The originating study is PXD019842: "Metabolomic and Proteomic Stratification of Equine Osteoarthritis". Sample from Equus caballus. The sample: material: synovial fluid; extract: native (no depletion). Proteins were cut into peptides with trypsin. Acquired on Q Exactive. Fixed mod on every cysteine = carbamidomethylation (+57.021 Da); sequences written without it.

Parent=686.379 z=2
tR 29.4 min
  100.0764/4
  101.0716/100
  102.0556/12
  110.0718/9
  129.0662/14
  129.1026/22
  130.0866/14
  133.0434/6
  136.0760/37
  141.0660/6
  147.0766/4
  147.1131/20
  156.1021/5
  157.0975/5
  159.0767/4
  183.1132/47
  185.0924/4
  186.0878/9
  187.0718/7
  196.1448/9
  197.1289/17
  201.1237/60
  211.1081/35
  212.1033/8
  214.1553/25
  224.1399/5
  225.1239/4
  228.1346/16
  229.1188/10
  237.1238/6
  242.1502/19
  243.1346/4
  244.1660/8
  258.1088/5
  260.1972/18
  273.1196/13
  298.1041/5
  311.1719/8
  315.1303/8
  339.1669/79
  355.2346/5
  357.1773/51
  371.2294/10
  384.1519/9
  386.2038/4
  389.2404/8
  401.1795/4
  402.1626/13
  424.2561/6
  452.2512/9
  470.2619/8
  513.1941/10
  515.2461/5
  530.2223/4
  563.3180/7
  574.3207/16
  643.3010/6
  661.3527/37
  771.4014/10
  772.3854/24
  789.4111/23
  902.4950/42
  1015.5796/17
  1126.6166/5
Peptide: EVQLIQSGQELK
Confidence in the match: moderate, 75%
Fragment assignments: 101.0716 -> Imm-Q | 339.1669 -> b3-H2O | 201.1237 -> a2 | 357.1773 -> b3 | 902.4950 -> y8 | 661.3527 -> y6 | 211.1081 -> b2-H2O | 214.1553 -> int QL-CO | 772.3854 -> y7-NH3 | 789.4111 -> y7 | 129.1026 -> y1-H2O | 147.1131 -> y1 | 242.1502 -> int QL | 260.1972 -> y2 | 1015.5796 -> y9 | 574.3207 -> y5 | 228.1346 -> int VQ | 130.0866 -> y1-NH3 | 402.1626 -> int SGQE | 273.1196 -> int QSG | 102.0556 -> a1 | 229.1188 -> b2 | 771.4014 -> y7-H2O | 371.2294 -> y3-H2O | 186.0878 -> int GQ | 452.2512 -> b4-H2O | 315.1303 -> int GQE | 470.2619 -> b4 | 389.2404 -> y3 | 563.3180 -> y10-H2O++ | 355.2346 -> int QLI | 1126.6166 -> y10-NH3 | 258.1088 -> int QE | 386.2038 -> y7-H2O++ | 401.1795 -> int QSGQ | 225.1239 -> int EL-H2O | 243.1346 -> int EL